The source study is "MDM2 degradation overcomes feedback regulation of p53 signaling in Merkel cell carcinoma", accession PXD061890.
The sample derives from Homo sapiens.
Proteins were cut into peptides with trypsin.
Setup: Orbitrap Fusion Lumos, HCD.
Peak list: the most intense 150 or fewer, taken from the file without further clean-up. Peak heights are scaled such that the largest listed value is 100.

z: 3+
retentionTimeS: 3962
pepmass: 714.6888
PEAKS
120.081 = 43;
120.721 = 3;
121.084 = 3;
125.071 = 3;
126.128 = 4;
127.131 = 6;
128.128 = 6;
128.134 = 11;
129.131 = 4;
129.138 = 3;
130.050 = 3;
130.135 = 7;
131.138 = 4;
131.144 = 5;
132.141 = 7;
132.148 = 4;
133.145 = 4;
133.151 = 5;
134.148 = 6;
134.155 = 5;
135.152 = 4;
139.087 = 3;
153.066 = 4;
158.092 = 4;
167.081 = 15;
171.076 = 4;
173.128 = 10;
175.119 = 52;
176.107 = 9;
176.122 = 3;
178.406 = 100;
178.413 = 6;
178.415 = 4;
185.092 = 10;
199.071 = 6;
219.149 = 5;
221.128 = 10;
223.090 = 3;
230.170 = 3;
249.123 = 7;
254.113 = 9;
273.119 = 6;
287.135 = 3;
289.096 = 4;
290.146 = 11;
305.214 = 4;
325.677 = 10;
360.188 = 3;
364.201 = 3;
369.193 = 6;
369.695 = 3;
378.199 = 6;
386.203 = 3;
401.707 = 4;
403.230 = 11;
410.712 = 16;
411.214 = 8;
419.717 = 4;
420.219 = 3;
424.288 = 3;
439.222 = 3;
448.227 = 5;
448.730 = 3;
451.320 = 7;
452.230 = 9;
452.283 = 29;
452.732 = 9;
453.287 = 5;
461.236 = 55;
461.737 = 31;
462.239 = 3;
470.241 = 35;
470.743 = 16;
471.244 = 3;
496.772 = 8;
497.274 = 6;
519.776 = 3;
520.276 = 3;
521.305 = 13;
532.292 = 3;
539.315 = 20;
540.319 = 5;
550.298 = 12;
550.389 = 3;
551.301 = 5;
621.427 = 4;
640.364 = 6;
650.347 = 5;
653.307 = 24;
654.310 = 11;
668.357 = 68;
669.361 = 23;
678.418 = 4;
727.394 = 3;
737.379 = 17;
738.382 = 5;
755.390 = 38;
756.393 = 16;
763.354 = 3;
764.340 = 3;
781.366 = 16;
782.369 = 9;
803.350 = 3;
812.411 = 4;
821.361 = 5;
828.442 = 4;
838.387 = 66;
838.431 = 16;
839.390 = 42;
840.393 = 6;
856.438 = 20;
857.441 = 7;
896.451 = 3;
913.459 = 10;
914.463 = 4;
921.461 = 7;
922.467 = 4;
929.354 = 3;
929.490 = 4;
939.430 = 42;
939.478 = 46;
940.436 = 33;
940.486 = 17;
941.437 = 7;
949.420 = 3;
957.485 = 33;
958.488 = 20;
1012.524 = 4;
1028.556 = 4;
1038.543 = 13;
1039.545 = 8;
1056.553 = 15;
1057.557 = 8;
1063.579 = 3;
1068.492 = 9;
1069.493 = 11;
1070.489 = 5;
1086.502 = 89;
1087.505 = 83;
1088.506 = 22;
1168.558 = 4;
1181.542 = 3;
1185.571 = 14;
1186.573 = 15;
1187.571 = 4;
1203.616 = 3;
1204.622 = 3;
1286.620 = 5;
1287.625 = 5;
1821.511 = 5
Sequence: [+304.2071]-FSESTTVFTGQCFIDR, probability 99%
Mods: a TMTpro tag on the N-terminus
Chemical formula: C89[13C]7H145N21[15N]2O30S
Calculated mass: 2141.0424 Da
Matched intensity: 71%
Cleavages seen: 15 of 15
Source protein: Avidin (AVD, P02701)
Location: 96-111
Protein's organism: Gallus gallus
Neutral mass: 2141.045 Da
Residues whose order the peaks leave open: none
Fragment assignments: y9 at 1086.502, y9 M+1 at 1087.505, b3 at 668.357, y7 at 838.387, y1 at 175.119, b6-H2O at 939.478, immonium F at 120.081, y7 M+1 at 839.390, y8 at 939.430, b4 at 755.390, y8 M+1 at 940.436, b6 at 957.485, b1 at 452.283, y5 at 653.307, b3 M+1 at 669.361, y9 M+2 at 1088.506, b5 at 856.438, b2 at 539.315, b6 M+1 at 958.488, b4-H2O at 737.379, b6-H2O M+1 at 940.486, y6 at 781.366, b4 M+1 at 756.393, b5-H2O at 838.431, y10 M+1 at 1186.573, b7 at 1056.553, y10 at 1185.571, b2-H2O at 521.305, b7-H2O at 1038.543, y4 at 550.298, y9-H2O M+1 at 1069.493, y5 M+1 at 654.310, reporter at 128.134, y2 at 290.146, y3 at 403.230, internal FT-CO at 221.128, y6 M+1 at 782.369, y9-H2O at 1068.492, b7 M+1 at 1057.557, b7-H2O M+1 at 1039.545, b5 M+1 at 857.441, y8 M+2 at 941.437, internal FT at 249.123, reporter at 132.141, reporter at 130.135, reporter at 127.131, y7 M+2 at 840.393, y2-NH3 at 273.119, reporter at 134.148, reporter at 128.128, a3 at 640.364, reporter at 133.151, y11 M+1 at 1287.625, reporter at 131.144, b1 M+1 at 453.287, y7-NH3 at 821.361, reporter at 134.155, b4-H2O M+1 at 738.382, y4 M+1 at 551.301, y11 at 1286.620, b2 M+1 at 540.319, y9-H2O M+2 at 1070.489, b3-H2O at 650.347, a7 at 1028.556, a6 at 929.490, reporter at 133.145, a5 at 828.442, y1-NH3 at 158.092, reporter at 132.148, reporter at 126.128, reporter at 129.131, whole tag at 305.214, y10 M+2 at 1187.571, internal GQC at 289.096, reporter at 135.152, reporter at 131.138, y6-NH3 at 764.340, y1 M+1 at 176.122, internal TGQ at 287.135, y6-H2O at 763.354, y3-NH3 at 386.203, a1 at 424.288, immonium F M+1 at 121.084, a4 at 727.394, reporter at 129.138, b8 M+1 at 1204.622, b8 at 1203.616, y4-H2O at 532.292